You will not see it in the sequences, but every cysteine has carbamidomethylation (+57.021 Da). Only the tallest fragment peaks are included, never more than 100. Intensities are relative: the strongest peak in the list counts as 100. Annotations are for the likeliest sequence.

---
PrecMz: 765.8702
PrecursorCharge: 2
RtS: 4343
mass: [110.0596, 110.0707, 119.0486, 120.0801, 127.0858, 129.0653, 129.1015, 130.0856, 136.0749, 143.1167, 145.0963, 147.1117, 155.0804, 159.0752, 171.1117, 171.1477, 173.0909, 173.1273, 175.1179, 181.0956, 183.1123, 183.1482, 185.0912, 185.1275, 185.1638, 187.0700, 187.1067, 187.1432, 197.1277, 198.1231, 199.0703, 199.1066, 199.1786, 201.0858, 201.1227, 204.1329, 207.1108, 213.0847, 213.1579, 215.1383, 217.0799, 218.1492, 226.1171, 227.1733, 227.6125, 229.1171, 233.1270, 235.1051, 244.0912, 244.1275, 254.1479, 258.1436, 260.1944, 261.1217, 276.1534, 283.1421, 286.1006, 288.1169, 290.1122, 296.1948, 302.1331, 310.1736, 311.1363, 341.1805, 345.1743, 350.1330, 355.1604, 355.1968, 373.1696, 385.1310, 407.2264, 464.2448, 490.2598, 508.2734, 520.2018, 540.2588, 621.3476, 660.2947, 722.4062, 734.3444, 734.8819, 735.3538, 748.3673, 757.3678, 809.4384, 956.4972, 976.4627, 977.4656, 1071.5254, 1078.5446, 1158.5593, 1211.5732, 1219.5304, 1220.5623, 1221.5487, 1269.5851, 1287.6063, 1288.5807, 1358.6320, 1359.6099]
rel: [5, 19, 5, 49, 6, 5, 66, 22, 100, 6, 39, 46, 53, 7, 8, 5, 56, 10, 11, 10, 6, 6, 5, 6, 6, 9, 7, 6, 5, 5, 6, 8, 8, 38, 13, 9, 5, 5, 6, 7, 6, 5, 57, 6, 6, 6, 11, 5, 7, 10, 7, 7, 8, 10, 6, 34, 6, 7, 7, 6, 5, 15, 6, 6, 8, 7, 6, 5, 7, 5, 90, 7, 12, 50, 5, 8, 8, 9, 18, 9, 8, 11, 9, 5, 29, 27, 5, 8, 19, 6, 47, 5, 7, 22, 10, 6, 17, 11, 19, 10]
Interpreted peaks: 136.0749 is imm Y | 407.2264 is y3 | 129.1015 is y1-H2O | 226.1171 is b3-H2O | 173.0909 is b2 | 155.0804 is b2-H2O | 508.2734 is y4 | 120.0801 is imm F | 1158.5593 is y10 | 147.1117 is y1 | 145.0963 is a2 | 201.0858 is internal-AE | 809.4384 is y7 | 956.4972 is y8 | 130.0856 is y1-NH3 | 1071.5254 is y9 | 1358.6320 is y12 | 722.4062 is y6 | 1287.6063 is y11 | 310.1736 is y2 | 490.2598 is y4-H2O | 233.1270 is internal-PY-CO | 244.1275 is b3 | 181.0956 is internal-TP-H2O | 261.1217 is internal-PY | 1221.5487 is b12 | 171.1117 is internal-TP-CO | 345.1743 is a4 | 199.1066 is internal-TP | 288.1169 is internal-AES | 373.1696 is b4 | 350.1330 is internal-SDF | 215.1383 is internal-TI | 1269.5851 is y11-H2O | 355.1604 is b4-H2O | 199.0703 is internal-ES-H2O | 217.0799 is internal-ES | 187.1432 is internal-TI-CO | 302.1331 is internal-TAE | 235.1051 is internal-FS | 207.1108 is internal-FS-CO | 197.1277 is internal-TI-H2O
Ranking:
1) ATAESDFSTITPYK: confident, 99%
Modified residues: none
Chemical formula: C68H103N15O25
Precursor error: +0.6 ppm
Share of listed intensity explained: 69%
Residues whose order the peaks leave open: A1-T2, T9-I10

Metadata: Cleavage enzyme: trypsin. Peptides were fragmented with HCD and the spectra were recorded on Q Exactive Plus.